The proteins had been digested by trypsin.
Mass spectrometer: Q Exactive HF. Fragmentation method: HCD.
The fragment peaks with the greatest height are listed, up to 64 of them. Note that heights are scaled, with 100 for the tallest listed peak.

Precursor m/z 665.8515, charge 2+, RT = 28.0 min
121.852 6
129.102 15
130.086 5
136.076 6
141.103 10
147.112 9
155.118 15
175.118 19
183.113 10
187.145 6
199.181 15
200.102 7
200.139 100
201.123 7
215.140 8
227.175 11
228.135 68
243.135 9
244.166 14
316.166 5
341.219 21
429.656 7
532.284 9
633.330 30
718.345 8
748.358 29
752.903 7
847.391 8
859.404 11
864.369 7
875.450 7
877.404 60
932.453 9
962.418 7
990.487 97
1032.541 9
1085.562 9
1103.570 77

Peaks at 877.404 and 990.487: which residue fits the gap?
The spacing comes out at 113.083. That corresponds to leucine or isoleucine (L/I), residue mass 113.084.

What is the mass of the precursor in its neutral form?
The expression (m/z − 1.00728) × 2 evaluates to 1329.688 Da.

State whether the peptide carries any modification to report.
No modifications to list.

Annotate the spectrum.
y1 +R: 175.118
y5: 532.284
y6 +T: 633.330
y7 +D: 748.358
y8 +E: 877.404
y9 +L: 990.487
y10 +I: 1103.570
b2 +NI: 228.135
b3 +I: 341.219
y3-17: 316.166
y10-18: 1085.562
a2: 200.139
II-28 internal: 199.181
AQ internal: 200.102
LE-28 internal: 215.140
II internal: 227.175
LE internal: 243.135

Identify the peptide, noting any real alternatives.
NIILEDTAQGTR
Estimated confidence: 99%

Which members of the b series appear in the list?
b2 and b3.

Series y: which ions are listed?
y1, y5, y6, y7, y8, y9 and y10.